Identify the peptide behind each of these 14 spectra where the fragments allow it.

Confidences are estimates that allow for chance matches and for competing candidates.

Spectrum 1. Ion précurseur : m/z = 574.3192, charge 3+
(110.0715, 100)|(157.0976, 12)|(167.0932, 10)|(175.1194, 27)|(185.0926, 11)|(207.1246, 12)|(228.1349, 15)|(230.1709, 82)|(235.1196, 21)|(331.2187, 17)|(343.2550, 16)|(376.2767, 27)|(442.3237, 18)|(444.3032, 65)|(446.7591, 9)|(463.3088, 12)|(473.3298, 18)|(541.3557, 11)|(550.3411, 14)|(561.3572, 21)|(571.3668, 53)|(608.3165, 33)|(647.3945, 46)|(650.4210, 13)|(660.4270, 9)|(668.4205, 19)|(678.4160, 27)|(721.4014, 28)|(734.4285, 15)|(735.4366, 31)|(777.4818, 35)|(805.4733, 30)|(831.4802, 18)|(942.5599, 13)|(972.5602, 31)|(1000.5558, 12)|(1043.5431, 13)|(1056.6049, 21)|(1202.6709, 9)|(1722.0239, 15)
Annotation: 175.1194 -> y1; 608.3165 -> y5; 721.4014 -> y6; 1043.5431 -> y10; 331.2187 -> b1; 444.3032 -> b2; 541.3557 -> b3; 678.4160 -> b4; 735.4366 -> b5; 1000.5558 -> b8; 650.4210 -> a4; 972.5602 -> a8; 110.0715 -> imm H; 230.1709 -> whole tag
Best hit: (+229.16)-TLPHGAGHLAFSQR
Estimated confidence: 99%
Modified residues: a TMT 6/10/11-plex tag on the N-terminus
Molecular formula: C74[13C]4H122N23[15N]O20

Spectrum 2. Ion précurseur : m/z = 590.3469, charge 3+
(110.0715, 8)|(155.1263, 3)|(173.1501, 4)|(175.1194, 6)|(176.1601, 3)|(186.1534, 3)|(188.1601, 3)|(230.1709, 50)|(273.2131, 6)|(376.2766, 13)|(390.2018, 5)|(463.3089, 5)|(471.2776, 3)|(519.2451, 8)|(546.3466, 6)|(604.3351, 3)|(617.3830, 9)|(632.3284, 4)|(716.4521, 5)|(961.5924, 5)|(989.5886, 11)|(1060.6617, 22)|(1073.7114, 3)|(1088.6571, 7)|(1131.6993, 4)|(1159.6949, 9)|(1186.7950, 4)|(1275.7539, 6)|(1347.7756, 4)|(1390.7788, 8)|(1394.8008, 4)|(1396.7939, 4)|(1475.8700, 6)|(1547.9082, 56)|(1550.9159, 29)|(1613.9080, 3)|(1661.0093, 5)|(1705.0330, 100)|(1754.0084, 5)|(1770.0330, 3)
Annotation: 376.2766 -> y1; 463.3089 -> y2; 390.2018 -> b1; 519.2451 -> b2; 632.3284 -> b3; 989.5886 -> b4; 1088.6571 -> b5; 1159.6949 -> b6; 546.3466 -> y3-CH4SO; 716.4521 -> y5-CH4SO; 1073.7114 -> y6-CH4SO; 1186.7950 -> y7-CH4SO; 617.3830 -> y7-NH3^2; 604.3351 -> a3; 961.5924 -> a4; 1060.6617 -> a5; 1131.6993 -> a6; 230.1709 -> whole tag
Best hit: (+229.16)-C(+57.02)EIK(+229.16)VAM(+15.99)SK(+229.16)
Estimated confidence: 99%
Modified residues: a TMT 6/10/11-plex tag on the N-terminus, carbamidomethylation on C1, a TMT 6/10/11-plex tag on K4, oxidation on M7 and a TMT 6/10/11-plex tag on K9
Molecular formula: C68[13C]12H140N15[15N]3O21S2

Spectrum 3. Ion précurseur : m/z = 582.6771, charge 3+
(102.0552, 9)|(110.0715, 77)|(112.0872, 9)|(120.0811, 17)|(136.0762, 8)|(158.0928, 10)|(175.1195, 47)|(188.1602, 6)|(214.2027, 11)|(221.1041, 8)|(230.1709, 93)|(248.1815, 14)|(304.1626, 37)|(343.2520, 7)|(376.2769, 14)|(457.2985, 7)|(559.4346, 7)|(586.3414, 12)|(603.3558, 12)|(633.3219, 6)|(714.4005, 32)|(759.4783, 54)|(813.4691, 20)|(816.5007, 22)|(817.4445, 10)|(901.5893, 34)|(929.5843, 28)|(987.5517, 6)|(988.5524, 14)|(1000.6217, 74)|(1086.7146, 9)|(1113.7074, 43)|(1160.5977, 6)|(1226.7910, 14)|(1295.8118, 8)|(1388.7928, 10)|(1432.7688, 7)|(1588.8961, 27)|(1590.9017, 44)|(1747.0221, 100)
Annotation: 175.1195 -> y1; 304.1626 -> y2; 633.3219 -> y5; 817.4445 -> y7; 987.5517 -> y9; 759.4783 -> b3; 816.5007 -> b4; 929.5843 -> b5; 1000.6217 -> b6; 1113.7074 -> b7; 1226.7910 -> b8; 158.0928 -> y1-NH3; 1295.8118 -> b9-H2O; 559.4346 -> a1; 901.5893 -> a5; 102.0552 -> imm E; 112.0872 -> imm R-NH3; 230.1709 -> whole tag
Best hit: (+229.16)-K(+229.16)GDGIALLSEER
Estimated confidence: 99%
Modified residues: a TMT 6/10/11-plex tag on the N-terminus and a TMT 6/10/11-plex tag on K1
Molecular formula: C70[13C]8H134N18[15N]2O24

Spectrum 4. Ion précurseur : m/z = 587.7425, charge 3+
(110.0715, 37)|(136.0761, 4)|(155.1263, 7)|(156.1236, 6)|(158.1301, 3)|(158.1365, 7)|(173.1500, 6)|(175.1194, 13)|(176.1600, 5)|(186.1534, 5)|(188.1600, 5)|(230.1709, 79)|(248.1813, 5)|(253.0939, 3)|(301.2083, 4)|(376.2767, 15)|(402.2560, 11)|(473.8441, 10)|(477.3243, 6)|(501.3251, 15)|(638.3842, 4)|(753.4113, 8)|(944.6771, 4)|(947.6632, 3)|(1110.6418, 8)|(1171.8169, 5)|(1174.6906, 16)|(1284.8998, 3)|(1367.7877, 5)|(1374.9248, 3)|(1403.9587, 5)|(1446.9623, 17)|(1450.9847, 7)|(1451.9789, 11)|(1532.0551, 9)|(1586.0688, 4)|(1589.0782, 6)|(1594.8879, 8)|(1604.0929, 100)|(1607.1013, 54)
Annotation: 376.2767 -> y1; 477.3243 -> y2; 947.6632 -> y4; 1171.8169 -> b4; 1284.8998 -> b5; 230.1709 -> whole tag
Best hit: (+229.16)-K(+229.16)LNK(+229.16)ITK(+229.16)
Estimated confidence: 90%
Modified residues: a TMT 6/10/11-plex tag on the N-terminus, a TMT 6/10/11-plex tag on K1, a TMT 6/10/11-plex tag on K4 and a TMT 6/10/11-plex tag on K7
Molecular formula: C70[13C]16H153N15[15N]4O18

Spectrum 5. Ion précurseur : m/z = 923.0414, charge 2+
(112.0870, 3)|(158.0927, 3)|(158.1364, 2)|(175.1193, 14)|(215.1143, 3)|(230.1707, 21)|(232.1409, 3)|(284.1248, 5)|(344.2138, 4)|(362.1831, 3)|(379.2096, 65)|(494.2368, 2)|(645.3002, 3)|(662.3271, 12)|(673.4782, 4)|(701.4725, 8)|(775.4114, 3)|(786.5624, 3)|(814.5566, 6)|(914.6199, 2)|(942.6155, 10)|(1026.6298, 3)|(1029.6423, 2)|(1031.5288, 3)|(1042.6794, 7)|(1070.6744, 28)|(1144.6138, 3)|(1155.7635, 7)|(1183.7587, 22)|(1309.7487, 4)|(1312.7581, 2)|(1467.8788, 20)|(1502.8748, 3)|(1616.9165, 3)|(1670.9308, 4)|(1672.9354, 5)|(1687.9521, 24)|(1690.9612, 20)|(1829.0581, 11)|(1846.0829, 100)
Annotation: 175.1193 -> y1; 232.1409 -> y2; 379.2096 -> y3; 494.2368 -> y4; 662.3271 -> y6; 775.4114 -> y7; 1031.5288 -> y9; 1144.6138 -> y10; 344.2138 -> b1; 701.4725 -> b2; 814.5566 -> b3; 942.6155 -> b4; 1070.6744 -> b5; 1183.7587 -> b6; 158.0927 -> y1-NH3; 215.1143 -> y2-NH3; 362.1831 -> y3-NH3; 645.3002 -> y6-NH3; 673.4782 -> a2; 786.5624 -> a3; 914.6199 -> a4; 1042.6794 -> a5; 1155.7635 -> a6; 284.1248 -> internal PAD; 112.0870 -> imm R-NH3; 230.1707 -> whole tag
Best hit: (+229.16)-NK(+229.16)LQQLPADFGR
Estimated confidence: 99%
Modified residues: a TMT 6/10/11-plex tag on the N-terminus and a TMT 6/10/11-plex tag on K2
Molecular formula: C77[13C]8H139N21[15N]2O22

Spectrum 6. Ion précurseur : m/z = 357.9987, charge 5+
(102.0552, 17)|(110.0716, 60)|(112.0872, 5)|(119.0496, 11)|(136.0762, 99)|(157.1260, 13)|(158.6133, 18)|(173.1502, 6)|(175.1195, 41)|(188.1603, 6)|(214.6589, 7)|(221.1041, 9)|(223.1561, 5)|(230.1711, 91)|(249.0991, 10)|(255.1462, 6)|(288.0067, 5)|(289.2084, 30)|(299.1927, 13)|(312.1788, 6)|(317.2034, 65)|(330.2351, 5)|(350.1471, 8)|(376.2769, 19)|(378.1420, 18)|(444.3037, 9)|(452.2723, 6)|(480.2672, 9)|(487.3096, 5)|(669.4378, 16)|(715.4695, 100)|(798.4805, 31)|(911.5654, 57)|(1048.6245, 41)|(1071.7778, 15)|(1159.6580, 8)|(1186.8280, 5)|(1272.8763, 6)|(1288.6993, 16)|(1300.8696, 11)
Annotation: 175.1195 -> y1; 312.1788 -> y2; 669.4378 -> y3; 798.4805 -> y4; 911.5654 -> y5; 1048.6245 -> y6; 317.2034 -> b1; 480.2672 -> b2; 1159.6580 -> y7-H2O; 1288.6993 -> y8-H2O; 289.2084 -> a1; 452.2723 -> a2; 487.3096 -> internal EK(+229.16); 102.0552 -> imm E; 110.0716 -> imm H; 112.0872 -> imm R-NH3; 136.0762 -> imm Y; 230.1711 -> whole tag
Best hit: (+229.16)-SYEEHLEK(+229.16)HR
Estimated confidence: 99%
Modified residues: a TMT 6/10/11-plex tag on the N-terminus and a TMT 6/10/11-plex tag on K8
Molecular formula: C73[13C]8H126N20[15N]2O23

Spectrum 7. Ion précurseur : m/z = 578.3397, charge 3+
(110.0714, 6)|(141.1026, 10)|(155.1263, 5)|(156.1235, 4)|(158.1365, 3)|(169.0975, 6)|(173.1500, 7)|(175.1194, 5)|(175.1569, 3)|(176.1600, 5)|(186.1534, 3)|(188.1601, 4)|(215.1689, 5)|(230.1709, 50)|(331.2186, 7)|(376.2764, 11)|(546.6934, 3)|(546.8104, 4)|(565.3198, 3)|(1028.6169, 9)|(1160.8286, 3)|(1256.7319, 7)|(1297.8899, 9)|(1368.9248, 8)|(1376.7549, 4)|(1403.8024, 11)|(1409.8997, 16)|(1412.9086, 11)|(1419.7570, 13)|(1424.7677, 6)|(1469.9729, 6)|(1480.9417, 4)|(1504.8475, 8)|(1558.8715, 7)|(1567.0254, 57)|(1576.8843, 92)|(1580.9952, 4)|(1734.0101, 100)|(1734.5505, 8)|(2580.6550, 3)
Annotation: 376.2764 -> y1; 331.2186 -> b1; 565.3198 -> b3; 230.1709 -> whole tag
Best hit: (+229.16)-TFSSSSSSK(+229.16)K(+229.16)
Estimated confidence: 90%
Modified residues: a TMT 6/10/11-plex tag on the N-terminus, a TMT 6/10/11-plex tag on K9 and a TMT 6/10/11-plex tag on K10
Molecular formula: C67[13C]12H132N15[15N]3O24

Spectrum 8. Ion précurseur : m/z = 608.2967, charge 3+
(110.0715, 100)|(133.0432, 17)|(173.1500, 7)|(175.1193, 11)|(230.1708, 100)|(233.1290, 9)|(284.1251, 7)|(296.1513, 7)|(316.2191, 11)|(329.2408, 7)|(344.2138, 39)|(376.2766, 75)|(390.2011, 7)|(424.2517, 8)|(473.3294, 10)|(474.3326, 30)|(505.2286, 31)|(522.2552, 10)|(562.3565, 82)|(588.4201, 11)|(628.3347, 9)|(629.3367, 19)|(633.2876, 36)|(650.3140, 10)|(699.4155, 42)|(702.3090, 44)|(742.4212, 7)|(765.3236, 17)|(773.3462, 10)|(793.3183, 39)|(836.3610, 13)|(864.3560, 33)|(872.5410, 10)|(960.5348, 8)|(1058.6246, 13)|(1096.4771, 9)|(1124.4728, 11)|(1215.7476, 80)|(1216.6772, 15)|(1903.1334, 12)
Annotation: 376.2766 -> y1; 562.3565 -> y2; 699.4155 -> y3; 390.2011 -> b1; 505.2286 -> b2; 633.2876 -> b3; 793.3183 -> b4; 864.3560 -> b5; 1124.4728 -> b7; 765.3236 -> a4; 836.3610 -> a5; 1096.4771 -> a7; 110.0715 -> imm H; 133.0432 -> imm C(cam); 230.1708 -> whole tag
Best hit: (+229.16)-C(+57.02)DQC(+57.02)APYHWK(+229.16)
Estimated confidence: 99%
Modified residues: a TMT 6/10/11-plex tag on the N-terminus, carbamidomethylation on C1, carbamidomethylation on C4 and a TMT 6/10/11-plex tag on K10
Molecular formula: C75[13C]8H121N19[15N]2O21S2

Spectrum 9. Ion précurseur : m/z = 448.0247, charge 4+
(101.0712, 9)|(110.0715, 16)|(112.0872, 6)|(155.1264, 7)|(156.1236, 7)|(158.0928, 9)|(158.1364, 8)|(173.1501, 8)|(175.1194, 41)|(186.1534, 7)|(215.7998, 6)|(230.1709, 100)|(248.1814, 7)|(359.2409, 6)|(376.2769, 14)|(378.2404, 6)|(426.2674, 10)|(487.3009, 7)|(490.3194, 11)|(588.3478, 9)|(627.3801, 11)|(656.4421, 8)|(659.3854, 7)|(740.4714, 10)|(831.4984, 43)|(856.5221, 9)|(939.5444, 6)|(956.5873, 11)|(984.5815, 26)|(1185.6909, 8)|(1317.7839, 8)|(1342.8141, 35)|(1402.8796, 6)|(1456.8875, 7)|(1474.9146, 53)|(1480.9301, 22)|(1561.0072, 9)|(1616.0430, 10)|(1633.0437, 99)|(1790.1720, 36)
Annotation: 175.1194 -> y1; 359.2409 -> y3; 984.5815 -> y10; 588.3478 -> b7^2; 158.0928 -> y1-NH3; 112.0872 -> imm R-NH3; 230.1709 -> whole tag
Best hit: (+229.16)-AK(+229.16)M(+15.99)AEGLALALAR
Estimated confidence: 90%
Modified residues: a TMT 6/10/11-plex tag on the N-terminus, a TMT 6/10/11-plex tag on K2 and oxidation on M3
Molecular formula: C73[13C]8H143N19[15N]2O21S

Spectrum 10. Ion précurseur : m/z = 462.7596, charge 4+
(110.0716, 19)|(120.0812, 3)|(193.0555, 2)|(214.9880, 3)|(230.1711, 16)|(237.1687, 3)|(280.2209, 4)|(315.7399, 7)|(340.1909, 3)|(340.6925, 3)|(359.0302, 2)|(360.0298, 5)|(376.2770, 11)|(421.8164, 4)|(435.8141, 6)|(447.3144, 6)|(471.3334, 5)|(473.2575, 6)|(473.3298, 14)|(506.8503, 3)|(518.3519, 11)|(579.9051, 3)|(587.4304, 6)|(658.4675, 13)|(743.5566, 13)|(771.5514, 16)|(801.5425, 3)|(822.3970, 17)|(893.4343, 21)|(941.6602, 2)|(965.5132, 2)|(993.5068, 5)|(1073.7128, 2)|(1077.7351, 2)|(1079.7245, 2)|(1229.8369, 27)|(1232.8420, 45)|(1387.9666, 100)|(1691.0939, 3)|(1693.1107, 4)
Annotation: 376.2770 -> y1; 473.3298 -> y2; 237.1687 -> y2^2; 473.2575 -> b2; 822.3970 -> b5; 893.4343 -> b6; 110.0716 -> imm H; 120.0812 -> imm F; 230.1711 -> whole tag
Best hit: (+229.16)-ENPHDAVVFHPK(+229.16)
Estimated confidence: 90%
Modified residues: a TMT 6/10/11-plex tag on the N-terminus and a TMT 6/10/11-plex tag on K12
Molecular formula: C79[13C]8H132N20[15N]2O22

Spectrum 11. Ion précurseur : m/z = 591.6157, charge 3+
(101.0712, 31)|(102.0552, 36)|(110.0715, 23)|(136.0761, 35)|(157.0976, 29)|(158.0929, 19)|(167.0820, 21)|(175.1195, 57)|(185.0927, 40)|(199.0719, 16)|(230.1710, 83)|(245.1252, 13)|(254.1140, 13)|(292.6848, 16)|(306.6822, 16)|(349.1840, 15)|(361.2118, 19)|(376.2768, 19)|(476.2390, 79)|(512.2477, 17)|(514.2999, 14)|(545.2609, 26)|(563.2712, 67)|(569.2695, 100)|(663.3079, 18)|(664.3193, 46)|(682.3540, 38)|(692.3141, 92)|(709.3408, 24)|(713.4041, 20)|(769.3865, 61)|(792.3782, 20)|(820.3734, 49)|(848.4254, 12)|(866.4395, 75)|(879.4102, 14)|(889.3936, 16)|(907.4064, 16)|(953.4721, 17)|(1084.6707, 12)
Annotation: 175.1195 -> y1; 349.1840 -> y3; 512.2477 -> y4; 569.2695 -> y5; 682.3540 -> y6; 769.3865 -> y7; 866.4395 -> y8; 953.4721 -> y9; 361.2118 -> b1; 476.2390 -> b2; 563.2712 -> b3; 692.3141 -> b4; 820.3734 -> b5; 907.4064 -> b6; 158.0929 -> y1-NH3; 245.1252 -> y2-NH3; 848.4254 -> y8-H2O; 545.2609 -> b3-H2O; 889.3936 -> b6-H2O; 664.3193 -> a4; 792.3782 -> a5; 879.4102 -> a6; 157.0976 -> internal SP-CO; 167.0820 -> internal SP-H2O; 185.0927 -> internal SP; 101.0712 -> imm Q; 102.0552 -> imm E; 136.0761 -> imm Y; 230.1710 -> whole tag
Best hit: (+229.16)-MDSEQSPSIGYSSR
Estimated confidence: 99%
Modified residues: a TMT 6/10/11-plex tag on the N-terminus
Molecular formula: C70[13C]4H118N19[15N]O28S

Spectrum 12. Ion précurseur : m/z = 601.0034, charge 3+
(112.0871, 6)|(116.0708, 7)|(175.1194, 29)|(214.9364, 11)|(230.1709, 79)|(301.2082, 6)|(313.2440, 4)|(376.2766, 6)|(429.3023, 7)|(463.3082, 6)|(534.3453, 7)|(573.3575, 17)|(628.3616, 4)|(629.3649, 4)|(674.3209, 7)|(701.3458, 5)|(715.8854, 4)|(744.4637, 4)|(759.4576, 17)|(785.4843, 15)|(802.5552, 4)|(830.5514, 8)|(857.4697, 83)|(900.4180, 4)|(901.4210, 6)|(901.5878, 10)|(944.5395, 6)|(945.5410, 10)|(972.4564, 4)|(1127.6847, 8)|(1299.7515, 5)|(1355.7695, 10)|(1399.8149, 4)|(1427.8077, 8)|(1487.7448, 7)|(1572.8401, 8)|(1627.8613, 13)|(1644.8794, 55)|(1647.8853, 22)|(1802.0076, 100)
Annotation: 175.1194 -> y1; 674.3209 -> y7; 900.4180 -> y9; 301.2082 -> b1; 830.5514 -> b4; 901.5878 -> b5; 1127.6847 -> b7; 1355.7695 -> b10; 802.5552 -> a4; 112.0871 -> imm R-NH3; 230.1709 -> whole tag
Best hit: (+229.16)-AATK(+229.16)APEGNGAAER
Estimated confidence: 90%
Modified residues: a TMT 6/10/11-plex tag on the N-terminus and a TMT 6/10/11-plex tag on K4
Molecular formula: C70[13C]8H131N21[15N]2O25

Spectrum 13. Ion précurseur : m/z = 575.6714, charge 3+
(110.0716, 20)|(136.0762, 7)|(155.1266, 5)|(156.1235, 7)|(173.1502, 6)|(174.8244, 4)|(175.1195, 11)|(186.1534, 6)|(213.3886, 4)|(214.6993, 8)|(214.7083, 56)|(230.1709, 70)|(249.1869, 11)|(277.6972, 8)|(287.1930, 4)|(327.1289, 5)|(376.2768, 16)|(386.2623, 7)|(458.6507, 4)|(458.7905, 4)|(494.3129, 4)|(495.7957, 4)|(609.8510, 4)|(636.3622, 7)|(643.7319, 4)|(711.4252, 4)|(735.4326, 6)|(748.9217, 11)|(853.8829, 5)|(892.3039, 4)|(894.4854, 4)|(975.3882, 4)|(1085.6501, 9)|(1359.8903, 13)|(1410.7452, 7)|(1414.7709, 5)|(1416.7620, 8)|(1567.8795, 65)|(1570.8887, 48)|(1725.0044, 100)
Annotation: 376.2768 -> y1; 636.3622 -> y3; 735.4326 -> y4; 287.1930 -> b1; 386.2623 -> b2; 495.7957 -> b5^2; 609.8510 -> b7^2; 1725.0044 -> precursor; 230.1709 -> whole tag
Best hit: (+229.16)-GVSC(+57.02)K(+229.16)VEMK(+229.16)
Estimated confidence: 90%
Modified residues: a TMT 6/10/11-plex tag on the N-terminus, carbamidomethylation on C4, a TMT 6/10/11-plex tag on K5 and a TMT 6/10/11-plex tag on K9
Molecular formula: C66[13C]12H136N15[15N]3O20S2

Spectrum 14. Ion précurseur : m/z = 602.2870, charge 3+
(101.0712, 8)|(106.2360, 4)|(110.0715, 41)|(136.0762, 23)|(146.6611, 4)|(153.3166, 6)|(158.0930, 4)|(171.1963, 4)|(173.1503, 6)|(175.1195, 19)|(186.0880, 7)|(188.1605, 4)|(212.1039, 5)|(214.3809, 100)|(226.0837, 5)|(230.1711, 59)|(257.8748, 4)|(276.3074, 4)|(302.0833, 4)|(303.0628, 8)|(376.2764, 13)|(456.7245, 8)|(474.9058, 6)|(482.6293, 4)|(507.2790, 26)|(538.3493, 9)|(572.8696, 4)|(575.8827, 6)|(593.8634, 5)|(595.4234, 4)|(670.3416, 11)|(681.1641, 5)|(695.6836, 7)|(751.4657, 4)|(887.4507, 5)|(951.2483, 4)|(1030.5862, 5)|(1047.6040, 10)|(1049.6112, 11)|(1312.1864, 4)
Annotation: 175.1195 -> y1; 507.2790 -> b3; 670.3416 -> b4; 158.0930 -> y1-NH3; 101.0712 -> imm Q; 136.0762 -> imm Y; 230.1711 -> whole tag
Best hit: (+229.16)-GYGYGQGAGTLNM(+15.99)DR
Estimated confidence: 60%

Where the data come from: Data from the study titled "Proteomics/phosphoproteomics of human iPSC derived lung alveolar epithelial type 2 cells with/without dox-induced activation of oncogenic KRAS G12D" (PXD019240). Species sampled: Homo sapiens. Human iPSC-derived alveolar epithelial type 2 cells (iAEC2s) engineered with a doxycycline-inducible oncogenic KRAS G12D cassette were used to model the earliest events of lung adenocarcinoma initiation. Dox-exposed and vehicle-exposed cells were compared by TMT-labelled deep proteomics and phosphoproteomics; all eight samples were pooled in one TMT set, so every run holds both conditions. The digesting enzyme was trypsin. Acquired on Q Exactive HF-X. Note that fragments of known charge are reported as if singly charged.